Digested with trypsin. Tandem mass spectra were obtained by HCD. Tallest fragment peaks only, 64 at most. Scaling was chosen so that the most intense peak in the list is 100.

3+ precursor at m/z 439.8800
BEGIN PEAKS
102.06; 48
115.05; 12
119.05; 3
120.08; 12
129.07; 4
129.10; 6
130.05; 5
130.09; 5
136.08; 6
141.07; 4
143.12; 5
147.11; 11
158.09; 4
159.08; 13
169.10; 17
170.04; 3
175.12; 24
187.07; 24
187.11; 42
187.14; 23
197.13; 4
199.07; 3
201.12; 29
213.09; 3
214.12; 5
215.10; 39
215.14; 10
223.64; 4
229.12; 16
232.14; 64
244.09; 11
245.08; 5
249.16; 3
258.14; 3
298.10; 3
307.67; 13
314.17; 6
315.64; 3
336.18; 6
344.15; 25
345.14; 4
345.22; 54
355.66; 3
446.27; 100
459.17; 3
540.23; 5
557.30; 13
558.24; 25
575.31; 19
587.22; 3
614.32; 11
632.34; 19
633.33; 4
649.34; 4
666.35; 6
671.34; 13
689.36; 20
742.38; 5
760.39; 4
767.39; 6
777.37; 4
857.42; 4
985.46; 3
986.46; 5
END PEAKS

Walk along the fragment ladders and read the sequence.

The neutral mass of the precursor (m/z 439.8800, 3+) is 1316.618 Da.

In the y series, reading runs from the C-terminus and begins at water plus a proton (19.018):
y1 175.12: +156.10 = R
y2 232.14: +57.02 = G
y3 345.22: +113.08 = L/I
y4 446.27: +101.05 = T
y5 575.31: +129.04 = E
y6 632.34: +57.03 = G
y7 689.36: +57.02 = G
y8 760.39: +71.03 = A
Going from the last y ion to the whole peptide (MH+): 557.24 = an unread stretch

b series, N-terminal residue first, counted from a proton (1.007):
b2 215.10: +214.09 = possibly D + V (order not shown)
b3 314.17: +99.07 = V
b5 558.24: +244.07 = possibly D + E, or M(+15.99) + P (order not shown)

From these steps alone: {214.09}V{244.07}AGGETLGR. Any L could be I.

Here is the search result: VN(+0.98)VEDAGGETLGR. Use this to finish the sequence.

The gap of 214.09 is VN(+0.98), calculated 214.095.
The gap of 244.07 is ED, calculated 244.070.
Whole peptide: calculated 1316.621 Da, measured 1316.618.

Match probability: 0.99
Identified fragments:
- y1, 175.12
- y2, 232.14
- y3, 345.22
- y4, 446.27
- y4(2+), 223.64
- y5, 575.31
- y6, 632.34
- y7, 689.36
- y8, 760.39
- b2, 215.10
- b3, 314.17
- b5, 558.24
- y1-17, 158.09
- y5-18, 557.30
- y6-18, 614.32
- y6-18(2+), 307.67
- y7-18, 671.34
- y7-18(2+), 336.18
- y8-18, 742.38
- y9-18, 857.42
- y10-18, 986.46
- b5-18, 540.23
- a2, 187.11
- int GG, 115.05
- int AG, 129.07
- int DA-28, 159.08
- int DA, 187.07
- int TL-28, 187.14
- int TL-18, 197.13
- int VE-28, 201.12
- int TL, 215.14
- int VE, 229.12
- int DAG, 244.09
- int ED, 245.08
- int N(+0.98)VE, 344.15
- int GGET, 345.14
- int N(+0.98)VED, 459.17
- E immonium, 102.06